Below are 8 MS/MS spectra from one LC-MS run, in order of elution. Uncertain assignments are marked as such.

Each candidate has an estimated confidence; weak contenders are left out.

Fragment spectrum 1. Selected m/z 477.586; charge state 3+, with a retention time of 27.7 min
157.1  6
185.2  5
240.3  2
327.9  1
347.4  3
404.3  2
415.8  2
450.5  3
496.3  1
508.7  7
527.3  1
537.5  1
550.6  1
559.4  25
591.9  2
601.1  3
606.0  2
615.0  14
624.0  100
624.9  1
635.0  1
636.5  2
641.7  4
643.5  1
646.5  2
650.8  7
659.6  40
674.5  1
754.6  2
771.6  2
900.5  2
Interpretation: no confident match

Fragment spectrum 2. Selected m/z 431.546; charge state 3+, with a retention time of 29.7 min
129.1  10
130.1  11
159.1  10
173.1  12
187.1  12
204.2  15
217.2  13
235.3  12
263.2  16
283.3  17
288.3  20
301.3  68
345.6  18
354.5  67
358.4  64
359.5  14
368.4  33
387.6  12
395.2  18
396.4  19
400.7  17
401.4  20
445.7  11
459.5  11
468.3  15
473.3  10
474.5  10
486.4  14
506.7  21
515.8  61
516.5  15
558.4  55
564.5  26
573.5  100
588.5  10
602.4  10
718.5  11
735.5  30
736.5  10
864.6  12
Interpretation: not identified

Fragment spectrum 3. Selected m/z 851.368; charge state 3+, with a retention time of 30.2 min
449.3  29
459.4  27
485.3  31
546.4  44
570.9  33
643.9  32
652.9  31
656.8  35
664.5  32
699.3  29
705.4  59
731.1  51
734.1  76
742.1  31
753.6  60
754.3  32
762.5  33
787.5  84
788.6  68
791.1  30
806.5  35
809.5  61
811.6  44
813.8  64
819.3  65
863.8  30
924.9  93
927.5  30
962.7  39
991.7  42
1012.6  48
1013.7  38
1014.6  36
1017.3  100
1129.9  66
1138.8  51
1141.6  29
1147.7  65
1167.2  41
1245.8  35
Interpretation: [Carbamidomethyl]-SDPYGQTGGSGNAYQNAYQSSGASK
Assignment confidence: 35%
Next best: something else, 65%
Identified fragments:
* 1017.3 = y21++
* 705.4 = b6
* 1012.6 = y10
* 1013.7 = y10 isotope
* 806.5 = b7
* 664.5 = y7
* 863.8 = b17++
* 449.3 = y5

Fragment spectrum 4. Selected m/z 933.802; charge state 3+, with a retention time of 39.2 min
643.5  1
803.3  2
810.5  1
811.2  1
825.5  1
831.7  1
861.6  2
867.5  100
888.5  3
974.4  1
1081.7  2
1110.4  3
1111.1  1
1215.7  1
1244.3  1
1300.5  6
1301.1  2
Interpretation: SLP[Oxidation]GPIGSQGDIGPP[Oxidation]GEQGPP[Oxidation]GLP[Oxidation]GKP[Oxidation]GR
Assignment confidence: 25%
Next best: something else, 75%
Identified fragments:
* 867.5 = y27+++
* 1300.5 = y27++
* 888.5 = y18++
* 803.3 = y16++

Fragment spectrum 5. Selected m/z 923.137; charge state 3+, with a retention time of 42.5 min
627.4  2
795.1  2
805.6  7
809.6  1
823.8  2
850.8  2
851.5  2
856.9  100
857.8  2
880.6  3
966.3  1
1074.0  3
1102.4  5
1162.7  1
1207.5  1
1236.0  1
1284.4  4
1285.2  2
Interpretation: SLPGPIGSQGDIGPP[Oxidation]GEQGPP[Oxidation]GLP[Oxidation]GKPGR
Assignment confidence: 15%
Next best: SLPGPIGSQGDIGPP[Oxidation]GEQGPP[Oxidation]GLPGKP[Oxidation]GR, 15%; something else, 70%
Identified fragments, assuming the first:
* 856.9 = y27+++
* 1102.4 = y23++
* 1284.4 = y27++
* 1074.0 = y22++

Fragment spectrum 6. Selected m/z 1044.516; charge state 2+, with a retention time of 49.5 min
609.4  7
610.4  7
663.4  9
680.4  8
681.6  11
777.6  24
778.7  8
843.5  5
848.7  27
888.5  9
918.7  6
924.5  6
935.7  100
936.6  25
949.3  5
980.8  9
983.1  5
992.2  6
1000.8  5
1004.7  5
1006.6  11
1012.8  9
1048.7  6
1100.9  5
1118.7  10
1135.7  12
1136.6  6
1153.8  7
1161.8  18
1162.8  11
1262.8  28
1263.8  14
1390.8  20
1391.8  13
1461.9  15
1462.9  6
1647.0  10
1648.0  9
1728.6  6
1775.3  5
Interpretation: GAGQGAGQAQTLISAS[Formyl]TSLEGR
Assignment confidence: 35%
Next best: GAGQGAGQAQTLISASTS[Formyl]LEGR, 35%; GAGQGAGQAQTLISAST[Formyl]SLEGR, 20%; something else, 10%
Identified fragments, assuming the first:
* 935.7 = y9
* 1262.8 = y12
* 848.7 = y8
* 936.6 = y9 isotope
* 777.6 = y7
* 1390.8 = y13
* 1161.8 = y11
* 1461.9 = y14
* 1263.8 = y12 isotope
* 1391.8 = y13 isotope
* 1135.7 = b13-H2O
* 681.6 = b9-NH3
* 1162.8 = y11 isotope
* 1647.0 = y16
* 980.8 = y20++
* 1648.0 = y16 isotope
* 778.7 = y7 isotope
* 680.4 = b9-H2O
* 1153.8 = b13
* 609.4 = b8-H2O
* 1462.9 = y14 isotope
* 918.7 = y9-NH3
* 1048.7 = y10

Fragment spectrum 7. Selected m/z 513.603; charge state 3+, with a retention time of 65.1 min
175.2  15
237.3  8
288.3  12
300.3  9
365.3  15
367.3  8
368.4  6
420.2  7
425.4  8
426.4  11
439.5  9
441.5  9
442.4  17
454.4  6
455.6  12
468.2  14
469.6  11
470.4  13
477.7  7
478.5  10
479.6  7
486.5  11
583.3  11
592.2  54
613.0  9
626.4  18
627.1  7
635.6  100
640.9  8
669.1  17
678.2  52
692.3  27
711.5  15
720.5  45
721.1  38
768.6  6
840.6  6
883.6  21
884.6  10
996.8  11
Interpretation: VGLSWLDS[Formyl]DLHLR
Assignment confidence: 85%
Next best: something else, 15%
Identified fragments:
* 635.6 = y10++
* 592.2 = y9++
* 720.5 = y12++
* 692.3 = y11++
* 883.6 = y7
* 626.4 = b11++ or y10-H2O++
* 442.4 = y7++
* 175.2 = y1
* 711.5 = y12-H2O++
* 288.3 = y2
* 996.8 = y8
* 884.6 = y7 isotope
* 425.4 = y3
* 768.6 = y6

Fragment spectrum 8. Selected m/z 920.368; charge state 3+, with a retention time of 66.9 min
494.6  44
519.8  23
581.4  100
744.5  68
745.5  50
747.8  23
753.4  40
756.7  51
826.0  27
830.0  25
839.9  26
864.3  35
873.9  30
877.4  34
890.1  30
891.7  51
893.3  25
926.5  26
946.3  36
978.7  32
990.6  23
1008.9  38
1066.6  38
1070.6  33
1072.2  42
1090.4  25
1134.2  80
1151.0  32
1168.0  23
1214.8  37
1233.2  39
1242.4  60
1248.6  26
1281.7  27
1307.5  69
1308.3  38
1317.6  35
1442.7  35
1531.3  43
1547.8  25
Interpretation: YTDSN[Deamidated]GNSDDMDGSSFSSFYSSFIK
Assignment confidence: 60%
Next best: YTDSNGN[Deamidated]SDDMDGSSFSSFYSSFIK, 15%; something else, 25%
Identified fragments, assuming the first:
* 581.4 = y5
* 1307.5 = b24++
* 744.5 = y6
* 891.7 = y7 or b17++
* 494.6 = y4
* 753.4 = b7
* 1070.6 = b10
* 978.7 = y8
* 1281.7 = y11-H2O
* 1547.8 = b15
* 1168.0 = b22-H2O++

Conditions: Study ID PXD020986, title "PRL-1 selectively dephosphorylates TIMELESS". Material from Drosophila melanogaster was analysed. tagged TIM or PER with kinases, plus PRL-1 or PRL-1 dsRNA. Conditions of this sample: strain: S2; material: cells, immunoprecipitated gel band. The enzyme used for digestion was trypsin. Tandem mass spectra were obtained on LTQ Orbitrap Elite by means of CID fragmentation. Fragments were measured at unit resolution, so match them within 0.5 m/z.